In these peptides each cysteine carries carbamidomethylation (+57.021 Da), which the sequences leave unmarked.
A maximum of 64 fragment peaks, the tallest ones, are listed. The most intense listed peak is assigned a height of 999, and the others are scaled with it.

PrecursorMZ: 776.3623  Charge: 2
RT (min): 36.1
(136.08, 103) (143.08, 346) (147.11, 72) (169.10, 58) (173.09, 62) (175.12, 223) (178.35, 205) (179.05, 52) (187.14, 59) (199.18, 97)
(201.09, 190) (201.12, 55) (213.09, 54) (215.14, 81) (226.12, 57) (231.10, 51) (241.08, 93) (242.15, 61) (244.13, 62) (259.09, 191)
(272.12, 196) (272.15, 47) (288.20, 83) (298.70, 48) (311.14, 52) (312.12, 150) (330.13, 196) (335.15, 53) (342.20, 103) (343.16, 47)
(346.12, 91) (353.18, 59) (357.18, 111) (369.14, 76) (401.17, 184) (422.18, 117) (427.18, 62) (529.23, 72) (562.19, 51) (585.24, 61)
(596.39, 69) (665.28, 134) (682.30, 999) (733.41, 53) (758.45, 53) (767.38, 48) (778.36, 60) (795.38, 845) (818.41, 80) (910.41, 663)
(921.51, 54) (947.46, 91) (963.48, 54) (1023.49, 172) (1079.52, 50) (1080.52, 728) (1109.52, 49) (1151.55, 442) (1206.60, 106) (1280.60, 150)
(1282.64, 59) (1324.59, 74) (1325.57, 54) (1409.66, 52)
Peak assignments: {"y1": 175.12, "y2": 335.15, "y3": 422.18, "y4": 585.24, "y5": 682.30, "y6": 795.38, "y7": 910.41, "y8": 1023.49, "y9": 1080.52, "y10": 1151.55, "y11": 1280.60, "y12": 1409.66, "b2": 143.08, "b3": 272.12, "b4": 401.17, "b6": 529.23, "y5-NH3": 665.28, "y6-NH3": 778.36, "a3": 244.13, "internal-AE-CO": 173.09, "internal-AE": 201.09, "internal-EE-CO": 231.10, "internal-EE-H2O": 241.08, "internal-AGI": 242.15, "internal-EE": 259.09, "internal-AEE-H2O": 312.12, "internal-AEE": 330.13, "internal-IDL": 342.20, "internal-AGID": 357.18, "immonium Y": 136.08}
Sequence: AAEEAGIDLPYSCR, tentative, 50%; alternatively AAEEAGLDLPYSCR, tentative, 50%
I/L variants: identical fragment masses.

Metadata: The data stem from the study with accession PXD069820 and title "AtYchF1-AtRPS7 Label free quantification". The sample comes from Arabidopsis thaliana. Sample conditions: material: whole seedlings; time: 11 days old. Protein cleavage by trypsin. Instrument: Orbitrap Fusion Lumos (fragmentation by HCD).